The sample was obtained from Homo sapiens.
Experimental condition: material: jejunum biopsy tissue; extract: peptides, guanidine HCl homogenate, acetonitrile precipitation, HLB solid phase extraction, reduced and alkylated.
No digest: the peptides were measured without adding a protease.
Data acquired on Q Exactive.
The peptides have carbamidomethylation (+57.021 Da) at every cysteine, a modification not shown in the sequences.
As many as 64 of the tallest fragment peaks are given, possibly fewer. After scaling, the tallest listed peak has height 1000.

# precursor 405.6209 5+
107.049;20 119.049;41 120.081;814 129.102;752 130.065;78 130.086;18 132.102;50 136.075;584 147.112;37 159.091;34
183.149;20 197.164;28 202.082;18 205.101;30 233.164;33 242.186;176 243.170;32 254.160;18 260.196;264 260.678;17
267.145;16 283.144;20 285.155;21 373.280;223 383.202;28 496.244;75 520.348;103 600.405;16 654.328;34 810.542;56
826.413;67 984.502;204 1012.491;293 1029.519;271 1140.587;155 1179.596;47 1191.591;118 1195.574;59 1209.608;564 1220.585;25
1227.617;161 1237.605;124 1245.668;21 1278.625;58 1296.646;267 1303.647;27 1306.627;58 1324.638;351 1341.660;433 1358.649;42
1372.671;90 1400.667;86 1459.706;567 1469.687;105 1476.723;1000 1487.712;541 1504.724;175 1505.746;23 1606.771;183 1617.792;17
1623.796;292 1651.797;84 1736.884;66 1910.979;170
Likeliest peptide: PREDRATWKSNYFLKI
Probability correct: 0.99
Modifications: none
Elemental formula: C93H142N26O25
Precursor mass error: +2.1 ppm
Cleavages seen: 12 of 15
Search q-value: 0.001
Neutral mass: 2023.068 Da
Residues whose order the peaks leave open: P1-R2, D4-R5, A6-T7
Identified fragments: 1476.72 a12 | 120.08 F immonium | 136.08 Y immonium | 1209.61 b10-H2O | 1341.66 b11 | 1324.64 b11-NH3 | 1012.49 b8 | 1623.80 a13 | 260.20 y2 | 373.28 y3 | 984.50 a8 | 242.19 y2-H2O | 1504.72 b12 | 1227.62 b10 | 1140.59 b9 | 520.35 y4 | 1651.80 b13 | 826.41 b7 | 132.10 y1 | 654.33 b5 | 159.09 W immonium | 243.17 y2-NH3 | 383.20 b3 | 254.16 b2 | 202.08 int SN | 260.68 y4 2+